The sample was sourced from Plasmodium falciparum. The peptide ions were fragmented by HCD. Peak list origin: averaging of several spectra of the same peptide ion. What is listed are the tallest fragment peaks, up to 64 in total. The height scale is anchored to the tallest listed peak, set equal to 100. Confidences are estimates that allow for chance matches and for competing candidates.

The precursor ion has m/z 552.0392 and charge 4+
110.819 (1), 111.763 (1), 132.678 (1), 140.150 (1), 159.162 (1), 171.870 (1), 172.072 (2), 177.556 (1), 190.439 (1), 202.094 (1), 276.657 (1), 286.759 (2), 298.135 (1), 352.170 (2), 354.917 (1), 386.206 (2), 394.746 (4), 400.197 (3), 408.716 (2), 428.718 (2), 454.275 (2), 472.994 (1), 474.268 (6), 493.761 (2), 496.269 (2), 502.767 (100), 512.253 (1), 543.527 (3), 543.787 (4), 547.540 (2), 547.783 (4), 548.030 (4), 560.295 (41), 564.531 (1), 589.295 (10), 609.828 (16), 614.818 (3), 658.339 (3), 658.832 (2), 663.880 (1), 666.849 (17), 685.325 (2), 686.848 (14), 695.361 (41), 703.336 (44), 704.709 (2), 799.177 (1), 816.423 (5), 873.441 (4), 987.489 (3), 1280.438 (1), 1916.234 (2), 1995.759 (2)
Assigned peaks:
m/z 172.07: int GN
m/z 394.75: y5++
m/z 474.27: b3+
m/z 547.54: p-H2O++++
m/z 547.78: p-NH3++++
m/z 548.03: p-NH3++++ isotope
m/z 560.30: y8++
m/z 589.30: b4+
m/z 609.83: y9++
m/z 658.34: y10-NH3++
m/z 658.83: y10-NH3++ isotope
m/z 666.85: y10++
m/z 685.33: b5-H2O+
m/z 686.85: y11-NH3++
m/z 695.36: y11++
m/z 703.34: b5+
m/z 816.42: b6+
m/z 873.44: b7+
m/z 987.49: b8+
Putative peptide: (itraq4)-ESIDNLGNVDTDNNIK(itraq4)R (prob. 0.99)
Mods: an iTRAQ 4-plex tag on the N-terminus and an iTRAQ 4-plex tag on K16
Elemental formula: C85[13C]6H153N27[15N]2O34
Calculated monoisotopic mass: 2204.1277 Da
Intensity explained: 58%